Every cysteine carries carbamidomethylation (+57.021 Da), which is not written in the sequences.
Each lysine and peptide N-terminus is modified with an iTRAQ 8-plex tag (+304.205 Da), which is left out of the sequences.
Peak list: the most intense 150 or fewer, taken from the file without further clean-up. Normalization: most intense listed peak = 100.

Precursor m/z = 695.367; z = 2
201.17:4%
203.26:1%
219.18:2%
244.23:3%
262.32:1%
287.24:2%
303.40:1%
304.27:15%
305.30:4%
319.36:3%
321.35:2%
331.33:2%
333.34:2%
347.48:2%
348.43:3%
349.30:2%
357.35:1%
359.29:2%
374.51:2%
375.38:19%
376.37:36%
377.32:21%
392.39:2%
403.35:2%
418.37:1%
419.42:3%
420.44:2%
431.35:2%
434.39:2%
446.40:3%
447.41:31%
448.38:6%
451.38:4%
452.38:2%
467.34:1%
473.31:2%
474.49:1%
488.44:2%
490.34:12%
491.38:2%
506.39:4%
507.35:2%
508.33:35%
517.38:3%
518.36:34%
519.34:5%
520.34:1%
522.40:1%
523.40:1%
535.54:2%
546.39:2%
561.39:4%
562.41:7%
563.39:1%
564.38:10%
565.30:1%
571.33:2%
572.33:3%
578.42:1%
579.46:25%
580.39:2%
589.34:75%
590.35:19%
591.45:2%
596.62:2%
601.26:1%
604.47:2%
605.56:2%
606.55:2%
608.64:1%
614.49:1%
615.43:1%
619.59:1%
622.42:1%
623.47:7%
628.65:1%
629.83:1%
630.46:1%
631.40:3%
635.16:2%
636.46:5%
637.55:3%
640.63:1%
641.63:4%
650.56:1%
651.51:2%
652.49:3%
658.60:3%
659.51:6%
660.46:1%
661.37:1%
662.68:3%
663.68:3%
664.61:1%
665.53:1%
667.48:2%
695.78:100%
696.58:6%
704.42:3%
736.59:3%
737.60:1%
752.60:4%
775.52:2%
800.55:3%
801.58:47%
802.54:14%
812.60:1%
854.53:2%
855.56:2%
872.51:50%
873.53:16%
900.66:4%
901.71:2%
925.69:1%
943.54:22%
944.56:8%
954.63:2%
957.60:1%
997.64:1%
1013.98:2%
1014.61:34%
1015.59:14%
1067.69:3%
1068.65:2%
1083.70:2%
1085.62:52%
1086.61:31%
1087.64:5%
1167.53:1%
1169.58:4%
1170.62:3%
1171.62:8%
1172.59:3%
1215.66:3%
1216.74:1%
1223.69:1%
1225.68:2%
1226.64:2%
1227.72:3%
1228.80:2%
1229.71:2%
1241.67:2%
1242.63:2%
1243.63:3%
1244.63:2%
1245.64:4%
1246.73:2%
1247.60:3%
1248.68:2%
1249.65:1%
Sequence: AAAPADVGEER
Estimated confidence: 99%
Formula: C51[13C]7H96N17[15N]O21
Matched intensity: 46%
Observed mass: 1388.719 Da
Matched peaks: y2-NH3 (287.24), y2 (304.27), a1 (348.43), b1 (376.37), a2 (419.42), b2 (447.41), b2 iso1 (448.38), y4-NH3 (473.31), y4 (490.34), y4 iso1 (491.38), b3 (518.36), b3 iso1 (519.34), y5-H2O (571.33), y5-NH3 (572.33), y5 (589.34), y5 iso1 (590.35), y6 (704.42), y7 (775.52), b6 (801.58), b6 iso1 (802.54), y8-H2O (854.53), y8 (872.51), y8 iso1 (873.53), b7 (900.66), b7 iso1 (901.71), y9 (943.54), y9 iso1 (944.56), y10 (1014.61), y10 iso1 (1015.59), b10 (1215.66), b10 iso1 (1216.74)

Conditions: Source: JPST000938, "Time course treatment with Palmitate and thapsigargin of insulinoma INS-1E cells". The sample was prepared from Rattus rattus. Experimental condition: material: INS-1E insulinoma cells; strain: INS-1E. The protease here was trypsin. Spectra were acquired by CID fragmentation; the instrument was LTQ Orbitrap Velos. The fragment scans are low resolution (about ±0.5 m/z).